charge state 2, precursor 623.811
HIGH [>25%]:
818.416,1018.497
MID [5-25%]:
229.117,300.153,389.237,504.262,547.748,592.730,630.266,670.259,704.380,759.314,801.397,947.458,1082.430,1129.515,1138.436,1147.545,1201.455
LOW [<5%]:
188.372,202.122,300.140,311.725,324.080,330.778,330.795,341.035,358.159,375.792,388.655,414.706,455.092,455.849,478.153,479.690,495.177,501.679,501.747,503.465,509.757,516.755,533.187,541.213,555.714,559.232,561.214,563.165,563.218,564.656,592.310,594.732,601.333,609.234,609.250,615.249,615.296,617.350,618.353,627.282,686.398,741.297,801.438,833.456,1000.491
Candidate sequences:
* VEAENSLDELK | 0.99
Mods: none
Calculated monoisotopic mass: 1245.6089 Da
Protein match: CD2 associated protein (CD2AP, A0A3Q1ME19)
Precursor neutral mass: 1245.607 Da
Order not fixed by the main ion series: E9-K11
Matched peaks:
* 229.12 = b2
* 300.15 = b3
* 358.16 = int(LDE)
* 389.24 = y3
* 504.26 = y4
* 509.76 = y9(2+)
* 615.30 = p-NH3(2+)
* 617.35 = y5
* 630.27 = b6
* 704.38 = y6
* 801.40 = y7-NH3
* 818.42 = y7
* 947.46 = y8
* 1000.49 = y9-H2O
* 1018.50 = y9
* 1129.52 = y10-H2O
* 1147.55 = y10

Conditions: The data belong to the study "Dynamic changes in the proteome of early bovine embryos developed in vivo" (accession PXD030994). The sample under study is from Bos taurus. Embryo pools lysed, reduced, alkylated and Trypsin/LysC digested with PreOmics iST kit; one embryo-equivalent (~300 ng) on Aurora C18 nanoLC column, 120 min gradient, timsTOF Pro DDA-PASEF; spectral counting quantification. Cleavage enzyme: trypsin. Which instrument? timsTOF Pro.